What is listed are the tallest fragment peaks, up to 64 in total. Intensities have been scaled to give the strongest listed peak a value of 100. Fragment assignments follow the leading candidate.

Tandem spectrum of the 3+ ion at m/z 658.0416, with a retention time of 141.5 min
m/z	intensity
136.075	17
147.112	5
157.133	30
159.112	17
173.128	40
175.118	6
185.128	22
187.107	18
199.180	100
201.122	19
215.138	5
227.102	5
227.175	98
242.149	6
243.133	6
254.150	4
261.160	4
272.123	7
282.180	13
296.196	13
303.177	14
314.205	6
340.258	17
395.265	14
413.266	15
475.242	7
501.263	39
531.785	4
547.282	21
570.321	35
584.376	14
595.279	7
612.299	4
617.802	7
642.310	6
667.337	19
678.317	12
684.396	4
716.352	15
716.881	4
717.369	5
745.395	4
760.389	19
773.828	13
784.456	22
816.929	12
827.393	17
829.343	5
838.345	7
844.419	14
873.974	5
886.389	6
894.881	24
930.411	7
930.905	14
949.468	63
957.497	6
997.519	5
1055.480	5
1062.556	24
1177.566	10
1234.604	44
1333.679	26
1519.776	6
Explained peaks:
136.075: imm Y
159.112: int. SV-CO
173.128: int. IS-CO
175.118: y1
187.107: int. SV
199.180: a2
201.122: int. IS
227.102: int. PE
227.175: b2
272.123: int. VGD
296.196: int. IIS-H2O
303.177: y2
314.205: int. IIS
340.258: b3
475.242: y7++
531.785: y8++
595.279: y4
617.802: y10++
667.337: y11++
716.881: y12++
760.389: y13++
816.929: y14++
949.468: y7
1062.556: y8
1177.566: y9
1234.604: y10
1333.679: y11
1519.776: y13
Sequence: IIIISVVGDLPEKYEQR, very high
Mass error: -0.6 ppm
Intensity explained: 59%
Bonds covered: 12 of 16
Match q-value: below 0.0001
Protein: Uncharacterized protein YMR160W (YMR160W, Q03823)
Protein's organism: Saccharomyces cerevisiae
Neutral mass: 1971.103 Da

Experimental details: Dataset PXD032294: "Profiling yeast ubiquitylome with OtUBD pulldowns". organism=Saccharomyces cerevisiae. Sample details: material: whole cell lysate, affinity pulldown eluate; medium: YPD; time: mid-exponential phase. Peptides were generated by digestion with trypsin. MS/MS acquired on Q Exactive.